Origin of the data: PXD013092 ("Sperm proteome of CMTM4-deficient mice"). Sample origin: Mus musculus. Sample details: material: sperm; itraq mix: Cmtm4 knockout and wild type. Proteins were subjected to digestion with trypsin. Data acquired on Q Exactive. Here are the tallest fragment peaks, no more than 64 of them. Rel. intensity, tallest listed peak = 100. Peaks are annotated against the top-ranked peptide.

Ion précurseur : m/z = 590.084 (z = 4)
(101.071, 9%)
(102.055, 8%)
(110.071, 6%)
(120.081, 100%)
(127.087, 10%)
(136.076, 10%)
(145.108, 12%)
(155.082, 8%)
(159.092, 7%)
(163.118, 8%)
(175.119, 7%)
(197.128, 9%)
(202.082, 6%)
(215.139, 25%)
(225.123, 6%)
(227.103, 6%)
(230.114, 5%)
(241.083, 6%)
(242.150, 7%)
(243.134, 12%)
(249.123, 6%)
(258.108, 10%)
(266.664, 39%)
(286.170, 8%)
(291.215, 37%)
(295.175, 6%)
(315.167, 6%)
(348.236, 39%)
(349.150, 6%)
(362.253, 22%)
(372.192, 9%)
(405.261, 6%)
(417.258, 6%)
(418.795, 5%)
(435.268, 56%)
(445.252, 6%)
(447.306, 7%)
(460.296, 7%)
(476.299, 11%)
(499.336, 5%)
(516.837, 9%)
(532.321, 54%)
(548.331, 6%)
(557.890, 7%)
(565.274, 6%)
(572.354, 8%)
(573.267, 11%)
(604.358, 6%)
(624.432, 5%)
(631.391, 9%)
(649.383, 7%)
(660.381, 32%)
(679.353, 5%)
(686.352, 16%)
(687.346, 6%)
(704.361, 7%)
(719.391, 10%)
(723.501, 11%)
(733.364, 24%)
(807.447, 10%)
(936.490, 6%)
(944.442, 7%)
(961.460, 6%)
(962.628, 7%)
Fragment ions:
291.215	y1
460.296	y5++
516.837	y6++
631.391	y8++
405.261	b2
476.299	b3
604.358	b4
719.391	b5
572.354	y7-NH3++
101.071	imm. Q
102.055	imm. E
120.081	imm. F
145.108	tag ion
Match: (itraq4)-FLAQDETFTQLENLK(itraq4)K(itraq4) (confidence 0.99)
Modified residues: an iTRAQ 4-plex tag on the N-terminus, an iTRAQ 4-plex tag on K15 and an iTRAQ 4-plex tag on K16 | Elemental formula: C99[13C]9H173N24[15N]3O31 | Backbone bonds with an ion: 8 of 15 | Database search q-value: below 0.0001 | Stretches of unproven order: F1-L2, E6-F8, T9-Q10, E12-K15